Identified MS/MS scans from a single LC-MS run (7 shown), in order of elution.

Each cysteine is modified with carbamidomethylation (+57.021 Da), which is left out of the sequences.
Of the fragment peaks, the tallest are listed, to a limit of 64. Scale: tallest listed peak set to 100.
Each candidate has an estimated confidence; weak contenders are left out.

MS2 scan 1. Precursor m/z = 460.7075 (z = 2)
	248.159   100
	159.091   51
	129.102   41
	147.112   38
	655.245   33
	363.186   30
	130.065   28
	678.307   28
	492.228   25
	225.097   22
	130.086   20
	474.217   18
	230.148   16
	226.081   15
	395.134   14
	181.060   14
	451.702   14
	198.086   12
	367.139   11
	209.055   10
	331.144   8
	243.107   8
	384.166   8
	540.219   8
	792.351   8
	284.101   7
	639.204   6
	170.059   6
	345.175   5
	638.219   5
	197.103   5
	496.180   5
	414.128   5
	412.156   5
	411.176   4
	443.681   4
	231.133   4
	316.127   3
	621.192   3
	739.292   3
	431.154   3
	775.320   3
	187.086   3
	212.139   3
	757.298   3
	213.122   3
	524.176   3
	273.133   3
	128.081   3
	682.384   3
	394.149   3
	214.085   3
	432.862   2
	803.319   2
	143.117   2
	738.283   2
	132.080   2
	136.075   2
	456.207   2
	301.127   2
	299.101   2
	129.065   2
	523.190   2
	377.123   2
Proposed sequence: QNWEDTK [secure, 99%]
Formula: C39H57N11O15
Error: -3.4 ppm
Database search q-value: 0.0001
Ions assigned: 129.102: y1-H2O | 130.086: y1-NH3 | 147.112: y1 | 159.091: immonium W | 225.097: b2-H2O | 226.081: b2-NH3 | 230.148: y2-H2O | 231.133: y2-NH3 | 243.107: b2 | 248.159: y2 | 273.133: NW-CO internal | 301.127: NW internal | 316.127: WE internal | 331.144: y5-NH3++ | 345.175: y3-H2O | 363.186: y3 | 411.176: b3-H2O | 412.156: b3-NH3 | 431.154: WED internal | 451.702: prec-H2O++ | 474.217: y4-H2O | 492.228: y4 | 540.219: b4-H2O | 655.245: b5-H2O | 678.307: y5 | 775.320: y6-NH3 | 792.351: y6

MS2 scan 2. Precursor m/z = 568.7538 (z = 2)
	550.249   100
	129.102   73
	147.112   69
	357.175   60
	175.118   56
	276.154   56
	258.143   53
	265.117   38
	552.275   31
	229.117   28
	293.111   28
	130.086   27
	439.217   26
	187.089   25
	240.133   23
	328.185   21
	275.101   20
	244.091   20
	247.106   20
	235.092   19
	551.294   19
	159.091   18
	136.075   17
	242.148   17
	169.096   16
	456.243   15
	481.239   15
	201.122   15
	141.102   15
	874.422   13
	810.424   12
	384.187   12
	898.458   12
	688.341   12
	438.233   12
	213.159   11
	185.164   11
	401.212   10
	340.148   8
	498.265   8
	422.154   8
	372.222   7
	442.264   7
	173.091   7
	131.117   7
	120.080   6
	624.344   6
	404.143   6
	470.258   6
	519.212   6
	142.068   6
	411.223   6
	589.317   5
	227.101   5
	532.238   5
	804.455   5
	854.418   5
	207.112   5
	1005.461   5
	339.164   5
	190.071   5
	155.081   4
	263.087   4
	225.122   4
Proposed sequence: MMWSM(+15.99)HVAK [secure, 99%]
Formula: C49H77N13O12S3
Error: -4.1 ppm
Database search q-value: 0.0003
Protein: Nebulin (Neb, A0A571BF58)
Ions assigned: 129.102: y1-H2O | 130.086: y1-NH3 | 147.112: y1 | 159.091: immonium W | 201.122: y2-NH3 | 235.092: a2 | 263.087: b2 | 624.344: y6-CH4SO | 688.341: y6 | 810.424: y7-CH4SO | 874.422: y7 | 1005.461: y8

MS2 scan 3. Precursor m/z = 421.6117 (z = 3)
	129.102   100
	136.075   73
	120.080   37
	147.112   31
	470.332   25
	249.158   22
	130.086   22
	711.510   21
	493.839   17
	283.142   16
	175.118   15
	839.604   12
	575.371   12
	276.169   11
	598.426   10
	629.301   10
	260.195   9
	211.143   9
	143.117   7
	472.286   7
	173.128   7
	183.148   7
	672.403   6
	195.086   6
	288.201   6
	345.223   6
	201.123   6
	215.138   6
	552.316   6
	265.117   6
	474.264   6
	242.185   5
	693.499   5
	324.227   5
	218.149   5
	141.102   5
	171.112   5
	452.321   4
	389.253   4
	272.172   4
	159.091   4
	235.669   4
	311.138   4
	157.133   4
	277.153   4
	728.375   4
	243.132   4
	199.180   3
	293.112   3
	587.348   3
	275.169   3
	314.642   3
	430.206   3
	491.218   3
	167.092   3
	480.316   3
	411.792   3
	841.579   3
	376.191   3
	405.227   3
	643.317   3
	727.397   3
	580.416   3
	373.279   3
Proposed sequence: LYFKIKPLLK [secure, 99%]
Formula: C65H107N13O12
Error: -2.3 ppm
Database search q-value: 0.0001
Ions assigned: 120.080: immonium F | 129.102: y1-H2O | 130.086: y1-NH3 | 136.075: immonium Y | 147.112: y1 | 183.148: PL-CO internal | 211.143: PL internal | 235.669: y4++ | 242.185: y2-H2O | 249.158: a2 | 260.195: y2 | 276.169: FK internal | 277.153: b2 | 283.142: YF-CO internal | 311.138: YF internal | 324.227: PLL internal | 373.279: y3 | 389.253: FKI internal | 411.792: y7-NH3++ | 452.321: y4-H2O | 470.332: y4 | 493.839: y8++ | 552.316: b4 | 575.371: y9++ | 598.426: y5 | 711.510: y6 | 839.604: y7

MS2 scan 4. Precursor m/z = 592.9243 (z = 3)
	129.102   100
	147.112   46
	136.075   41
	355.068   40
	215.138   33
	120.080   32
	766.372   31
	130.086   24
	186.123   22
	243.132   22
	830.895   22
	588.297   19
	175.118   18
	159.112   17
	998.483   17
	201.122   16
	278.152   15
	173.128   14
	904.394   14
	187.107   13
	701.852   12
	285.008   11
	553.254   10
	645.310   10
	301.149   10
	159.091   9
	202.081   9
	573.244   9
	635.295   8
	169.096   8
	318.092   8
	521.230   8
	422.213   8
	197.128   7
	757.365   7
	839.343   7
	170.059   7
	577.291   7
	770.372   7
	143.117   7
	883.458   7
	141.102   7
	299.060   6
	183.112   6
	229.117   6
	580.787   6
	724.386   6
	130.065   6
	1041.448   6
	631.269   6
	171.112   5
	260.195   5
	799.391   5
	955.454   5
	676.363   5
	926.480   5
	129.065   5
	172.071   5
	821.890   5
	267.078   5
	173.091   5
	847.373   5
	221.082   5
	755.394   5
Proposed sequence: VSDDVGYHGPDWGNMK [secure, 99%]
Formula: C77H109N21O26S
Error: -3.5 ppm
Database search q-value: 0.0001
Protein: Isoform 3 of Titin (Ttn, A2ASS6-3)
Ions assigned: 129.102: y1-H2O | 130.086: y1-NH3 | 136.075: immonium Y | 147.112: y1 | 159.091: immonium W | 159.112: a2 | 169.096: b2-H2O | 187.107: b2 | 278.152: y2 | 318.092: SDD internal | 521.230: y9++ | 573.244: b6 | 631.269: y11++ | 635.295: y5 | 839.343: y15++ | 847.373: y7 | 904.394: y8 | 1041.448: y9

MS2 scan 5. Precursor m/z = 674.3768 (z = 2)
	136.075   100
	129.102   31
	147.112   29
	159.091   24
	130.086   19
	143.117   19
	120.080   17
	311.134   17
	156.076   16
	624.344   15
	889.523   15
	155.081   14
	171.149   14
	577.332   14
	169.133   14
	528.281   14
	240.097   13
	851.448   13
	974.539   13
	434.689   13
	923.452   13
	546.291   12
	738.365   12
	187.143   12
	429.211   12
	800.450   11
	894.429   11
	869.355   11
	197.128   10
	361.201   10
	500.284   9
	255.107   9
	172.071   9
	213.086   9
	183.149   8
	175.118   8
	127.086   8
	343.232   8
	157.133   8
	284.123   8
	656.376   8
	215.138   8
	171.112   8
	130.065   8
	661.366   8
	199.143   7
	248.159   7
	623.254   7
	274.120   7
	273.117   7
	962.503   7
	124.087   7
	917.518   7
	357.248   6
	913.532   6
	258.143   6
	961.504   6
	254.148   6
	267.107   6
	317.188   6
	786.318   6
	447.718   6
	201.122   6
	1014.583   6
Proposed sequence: GIYTLTLENPVK [secure, 99%]
Formula: C62H102N14O19
Error: -4.1 ppm
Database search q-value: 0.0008
Protein: Titin (Ttn, A2ASS6)
Ions assigned: 129.102: y1-H2O | 130.086: y1-NH3 | 136.075: immonium Y | 143.117: a2 | 147.112: y1 | 171.112: b2 | 343.232: y3 | 800.450: y7 | 913.532: y8 | 1014.583: y9

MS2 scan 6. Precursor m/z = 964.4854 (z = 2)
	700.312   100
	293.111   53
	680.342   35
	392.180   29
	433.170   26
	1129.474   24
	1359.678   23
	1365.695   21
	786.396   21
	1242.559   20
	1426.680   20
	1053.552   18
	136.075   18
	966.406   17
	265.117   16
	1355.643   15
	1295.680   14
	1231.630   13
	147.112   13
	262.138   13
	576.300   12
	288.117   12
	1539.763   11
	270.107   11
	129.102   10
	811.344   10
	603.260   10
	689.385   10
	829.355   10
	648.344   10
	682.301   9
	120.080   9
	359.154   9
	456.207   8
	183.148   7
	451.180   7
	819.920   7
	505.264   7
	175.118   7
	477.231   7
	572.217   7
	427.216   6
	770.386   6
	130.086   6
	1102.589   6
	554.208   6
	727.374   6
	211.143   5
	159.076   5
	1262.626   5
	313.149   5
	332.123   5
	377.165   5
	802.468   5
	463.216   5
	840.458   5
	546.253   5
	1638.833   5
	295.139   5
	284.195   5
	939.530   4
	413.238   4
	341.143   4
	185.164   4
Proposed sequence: ASEAPLPPDSLNIM(+15.99)DITK [probable, 90%]
Formula: C83H138N20O30S
Error: -2.4 ppm
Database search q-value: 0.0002
Protein: Titin (Ttn, A2ASS6)
Ions assigned: 129.102: y1-H2O | 130.086: y1-NH3 | 147.112: y1 | 159.076: b2 | 270.107: b3-H2O | 288.117: b3 | 341.143: b4-H2O | 359.154: b4 | 456.207: b5 | 648.344: y12-CH4SO++ | 680.342: y12++ | 1262.626: y11 | 1295.680: y12-CH4SO | 1359.678: y12

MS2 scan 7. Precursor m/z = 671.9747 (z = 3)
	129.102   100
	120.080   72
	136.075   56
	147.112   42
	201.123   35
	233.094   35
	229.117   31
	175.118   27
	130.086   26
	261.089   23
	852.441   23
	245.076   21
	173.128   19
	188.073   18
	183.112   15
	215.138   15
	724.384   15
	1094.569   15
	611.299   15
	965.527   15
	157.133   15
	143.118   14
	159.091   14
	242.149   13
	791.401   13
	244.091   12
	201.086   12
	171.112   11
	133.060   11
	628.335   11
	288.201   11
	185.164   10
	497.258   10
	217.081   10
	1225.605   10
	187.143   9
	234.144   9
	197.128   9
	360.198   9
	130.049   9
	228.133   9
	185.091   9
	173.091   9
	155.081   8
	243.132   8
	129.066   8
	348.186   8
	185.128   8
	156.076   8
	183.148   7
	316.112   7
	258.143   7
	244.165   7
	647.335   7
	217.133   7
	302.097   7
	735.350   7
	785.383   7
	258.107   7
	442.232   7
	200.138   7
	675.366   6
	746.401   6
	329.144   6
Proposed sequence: MEGDLNEMEIQLNHANR [secure, 99%]
Formula: C81H132N26O30S2
Error: -1.1 ppm
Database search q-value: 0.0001
Ions assigned: 175.118: y1 | 233.094: a2 | 261.089: b2 | 302.097: EGD internal | 360.198: y3 | 497.258: y4 | 611.299: y5 | 724.384: y6 | 791.401: y13++ | 852.441: y7 | 965.527: y8 | 1094.569: y9 | 1225.605: y10

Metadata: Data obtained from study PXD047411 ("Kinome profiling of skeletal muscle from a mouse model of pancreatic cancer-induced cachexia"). The specimen is from Mus musculus. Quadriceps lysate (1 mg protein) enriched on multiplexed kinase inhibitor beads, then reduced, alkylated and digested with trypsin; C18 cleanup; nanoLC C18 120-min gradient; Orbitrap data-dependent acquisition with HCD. Sample details: strain: C57BL/6J; material: quadriceps muscle; extract: multiplexed kinase inhibitor bead enrichment. Digestion of the proteins employed trypsin. The peptide ions were fragmented by HCD; the mass spectrometer was Q Exactive HF.